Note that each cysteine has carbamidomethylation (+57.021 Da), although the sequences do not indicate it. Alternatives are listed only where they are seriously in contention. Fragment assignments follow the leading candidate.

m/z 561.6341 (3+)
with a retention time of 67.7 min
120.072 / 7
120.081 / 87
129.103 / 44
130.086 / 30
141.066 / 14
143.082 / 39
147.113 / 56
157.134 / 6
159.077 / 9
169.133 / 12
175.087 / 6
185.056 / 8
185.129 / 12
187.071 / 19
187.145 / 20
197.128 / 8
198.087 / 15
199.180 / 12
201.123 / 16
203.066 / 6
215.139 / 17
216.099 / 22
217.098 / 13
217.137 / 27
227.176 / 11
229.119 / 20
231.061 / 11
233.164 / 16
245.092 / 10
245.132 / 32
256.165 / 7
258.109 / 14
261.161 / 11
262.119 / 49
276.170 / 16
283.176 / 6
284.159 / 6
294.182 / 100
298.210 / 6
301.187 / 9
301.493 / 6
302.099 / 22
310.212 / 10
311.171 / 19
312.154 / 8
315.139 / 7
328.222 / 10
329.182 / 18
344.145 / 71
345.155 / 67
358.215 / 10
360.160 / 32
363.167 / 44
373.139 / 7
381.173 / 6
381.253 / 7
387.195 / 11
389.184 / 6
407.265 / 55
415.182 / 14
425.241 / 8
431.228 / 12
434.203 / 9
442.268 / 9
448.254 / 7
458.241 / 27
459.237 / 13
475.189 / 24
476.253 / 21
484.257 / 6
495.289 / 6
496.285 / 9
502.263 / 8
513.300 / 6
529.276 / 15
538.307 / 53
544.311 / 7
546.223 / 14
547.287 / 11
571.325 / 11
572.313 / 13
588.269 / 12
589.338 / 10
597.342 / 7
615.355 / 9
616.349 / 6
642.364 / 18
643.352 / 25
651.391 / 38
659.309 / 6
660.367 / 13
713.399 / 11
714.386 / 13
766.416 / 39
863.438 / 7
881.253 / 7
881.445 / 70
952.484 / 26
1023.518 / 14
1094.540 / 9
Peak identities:
imm F	120.081
y1-H2O	129.103
y1-NH3	130.086
internal AA	143.082
y1	147.113
internal LA-CO	157.134
internal AD-CO	159.077
internal LA	185.129
internal AD	187.071
internal TL-CO	187.145
internal TL-H2O	197.128
internal NT-H2O	198.087
internal LL-CO	199.180
internal DL-CO	201.123
internal DD-CO	203.066
internal TL	215.139
internal NT	216.099
internal LM-CO	217.137
internal LL	227.176
internal DL	229.119
internal DD	231.061
internal LF-CO	233.164
b2-NH3	245.092
internal LM	245.132
internal LAA	256.165
internal AAD	258.109
internal LF	261.161
b2	262.119
y2-H2O	276.170
y2	294.182
internal LLA	298.210
internal ADD	302.099
internal TLL-H2O	310.212
internal NTL-H2O	311.171
internal TLL	328.222
internal NTL	329.182
internal DDL	344.145
b3-H2O	345.155
internal LML	358.215
internal DLM	360.160
b3	363.167
internal AADD	373.139
y3	407.265
internal ADDL	415.182
internal NTLL	442.268
a4	448.254
b4-H2O	458.241
internal DDLM	475.189
b4	476.253
y4	538.307
b5-H2O	571.325
b5-NH3	572.313
b5	589.338
b6-H2O	642.364
b6-NH3	643.352
y5	651.391
b6	660.367
b7-H2O	713.399
b7-NH3	714.386
y6	766.416
y7-H2O	863.438
y7	881.445
y8	952.484
y9	1023.518
Sequences that fit:
#1 FNTLLAAADDLMLFK (confidence 99%)
Molecular formula: C78H123N17O22S; Explained intensity: 84%; Bond coverage: 13 of 14; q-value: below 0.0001; Protein: Glutamine synthetase (glnA, A0ABY6I4A8); Species: Streptomyces peucetius; Measured neutral mass: 1681.880 Da

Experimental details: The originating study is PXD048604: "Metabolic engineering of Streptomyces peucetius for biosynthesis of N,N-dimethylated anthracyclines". organism=Streptomyces peucetius subsp. caesius. enzyme=trypsin. Run on Q Exactive HF, fragmented with HCD.